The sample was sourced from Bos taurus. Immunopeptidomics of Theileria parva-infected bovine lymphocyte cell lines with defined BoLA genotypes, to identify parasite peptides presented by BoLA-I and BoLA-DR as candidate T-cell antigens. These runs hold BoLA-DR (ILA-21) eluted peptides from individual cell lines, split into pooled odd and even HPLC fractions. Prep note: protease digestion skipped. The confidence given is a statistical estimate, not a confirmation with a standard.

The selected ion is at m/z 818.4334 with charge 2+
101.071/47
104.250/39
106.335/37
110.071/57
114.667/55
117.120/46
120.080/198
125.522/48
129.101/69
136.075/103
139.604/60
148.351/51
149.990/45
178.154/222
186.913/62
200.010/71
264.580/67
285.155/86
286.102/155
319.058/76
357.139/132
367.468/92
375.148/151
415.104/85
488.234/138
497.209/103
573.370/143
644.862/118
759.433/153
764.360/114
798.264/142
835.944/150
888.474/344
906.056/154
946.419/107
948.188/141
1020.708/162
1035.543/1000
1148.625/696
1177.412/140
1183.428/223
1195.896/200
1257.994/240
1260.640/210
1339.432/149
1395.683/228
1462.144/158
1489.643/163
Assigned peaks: 573.370: y_5 | 759.433: y_7 | 888.474: y_8 | 1035.543: y_9 | 1148.625: y_10 | 375.148: b_4 | 488.234: b_5 | 286.102: b_3-18 | 357.139: b_4-18 | 120.080: immonium F
Top hit: DSTALLFEADITALR (0.90)
Mass error: +0.4 ppm | Protein match: Nuclear receptor coactivator 4 (NCOA4, A0A3Q1M777) | Species: Bos taurus | Precursor neutral mass: 1634.852 Da